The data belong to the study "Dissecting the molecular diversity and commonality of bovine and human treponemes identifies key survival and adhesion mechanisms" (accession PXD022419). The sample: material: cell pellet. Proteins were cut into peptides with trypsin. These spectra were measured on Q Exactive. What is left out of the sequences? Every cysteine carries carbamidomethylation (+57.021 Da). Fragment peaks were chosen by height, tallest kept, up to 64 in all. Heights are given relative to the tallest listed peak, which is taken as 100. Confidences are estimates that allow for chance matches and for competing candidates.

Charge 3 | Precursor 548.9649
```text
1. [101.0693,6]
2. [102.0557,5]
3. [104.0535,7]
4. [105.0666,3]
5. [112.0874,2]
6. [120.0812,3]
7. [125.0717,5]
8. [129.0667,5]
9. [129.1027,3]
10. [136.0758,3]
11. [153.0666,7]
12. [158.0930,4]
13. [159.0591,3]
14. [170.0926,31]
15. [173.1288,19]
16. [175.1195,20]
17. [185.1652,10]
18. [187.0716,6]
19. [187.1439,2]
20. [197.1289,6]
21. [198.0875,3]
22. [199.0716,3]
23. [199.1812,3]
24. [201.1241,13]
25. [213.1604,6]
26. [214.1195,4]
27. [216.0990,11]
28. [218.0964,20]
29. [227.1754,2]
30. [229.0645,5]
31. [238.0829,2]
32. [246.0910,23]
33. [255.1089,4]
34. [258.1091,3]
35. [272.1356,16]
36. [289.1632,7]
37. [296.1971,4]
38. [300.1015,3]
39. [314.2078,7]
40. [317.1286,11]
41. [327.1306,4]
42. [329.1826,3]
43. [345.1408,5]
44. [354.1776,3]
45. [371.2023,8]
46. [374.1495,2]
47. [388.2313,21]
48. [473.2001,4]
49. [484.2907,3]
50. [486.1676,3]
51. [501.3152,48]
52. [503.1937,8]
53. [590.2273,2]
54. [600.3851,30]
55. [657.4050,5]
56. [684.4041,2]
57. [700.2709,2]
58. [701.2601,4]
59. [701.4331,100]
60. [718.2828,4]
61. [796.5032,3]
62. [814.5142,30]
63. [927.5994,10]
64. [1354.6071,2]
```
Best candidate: NMAGESQLITVIVNR
How sure: 99%
Modifications: none
Theoretical neutral mass: 1643.8665 Da
Matched intensity: 85%
Precursor neutral mass: 1643.873 Da
Ion assignments:
102.06	imm(E)
104.05	imm(M)
112.09	imm(R-NH3)
129.07	internal-AG
158.09	y1-NH3
173.13	internal-TV-CO
175.12	y1
185.17	internal-VI-CO
187.07	internal-GE
198.09	internal-SQ-H2O
199.18	internal-LI-CO
201.12	internal-TV
213.16	internal-VI
214.12	internal-VN
216.10	internal-SQ
218.10	a2
227.18	internal-LI
229.06	b2-NH3
246.09	b2
258.11	internal-AGE
272.14	y2-NH3
289.16	y2
296.20	internal-ITV-H2O
300.10	b3-NH3
314.21	internal-ITV
317.13	b3
327.13	internal-ESQ-H2O
329.18	internal-SQL
345.14	internal-ESQ
371.20	y3-NH3
374.15	b4
388.23	y3
484.29	y4-NH3
486.17	b5-NH3
501.32	y4
503.19	b5
590.23	b6
600.39	y5
684.40	y6-NH3
700.27	b7-H2O
701.26	b7-NH3
701.43	y6
718.28	b7
796.50	y7-H2O
814.51	y7
927.60	y8